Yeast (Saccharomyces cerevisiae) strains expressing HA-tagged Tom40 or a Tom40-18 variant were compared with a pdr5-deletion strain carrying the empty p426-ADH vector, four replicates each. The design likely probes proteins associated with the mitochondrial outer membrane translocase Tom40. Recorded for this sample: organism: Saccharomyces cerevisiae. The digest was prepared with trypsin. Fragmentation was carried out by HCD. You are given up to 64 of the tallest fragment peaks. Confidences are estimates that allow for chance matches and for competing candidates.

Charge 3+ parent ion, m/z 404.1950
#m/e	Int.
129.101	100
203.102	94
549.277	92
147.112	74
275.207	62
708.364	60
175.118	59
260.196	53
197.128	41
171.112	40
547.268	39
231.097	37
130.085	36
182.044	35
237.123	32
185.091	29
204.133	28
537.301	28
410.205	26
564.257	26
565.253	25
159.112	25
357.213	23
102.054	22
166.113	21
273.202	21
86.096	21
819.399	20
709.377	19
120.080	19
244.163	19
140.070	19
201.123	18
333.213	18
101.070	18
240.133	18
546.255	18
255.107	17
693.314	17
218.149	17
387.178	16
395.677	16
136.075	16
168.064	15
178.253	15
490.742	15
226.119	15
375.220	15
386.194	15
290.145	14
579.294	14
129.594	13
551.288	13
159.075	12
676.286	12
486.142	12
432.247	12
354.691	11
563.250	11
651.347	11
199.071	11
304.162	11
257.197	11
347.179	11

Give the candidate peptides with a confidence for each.
TEGSQGNFDKK (confident, 99%)

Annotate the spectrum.
147.11 (y1); 275.21 (y2); 537.30 (y4); 651.35 (y5); 708.36 (y6); 490.74 (y9++); 231.10 (b2); 129.10 (y1-H2O); 130.09 (y1-NH3); 257.20 (y2-H2O); 129.59 (y2-NH3++); 819.40 (y7-NH3); 410.21 (y7-NH3++); 546.26 (y10-H2O++); 203.10 (a2); 101.07 (imm Q); 102.05 (imm E); 120.08 (imm F)

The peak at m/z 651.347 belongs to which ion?
That's y5 at m/z 651.347, in other words the last 5 residues (NFDKK), charge 1+.

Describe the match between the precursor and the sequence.
The calculated m/z is 404.1948, so the error is +0.5 ppm.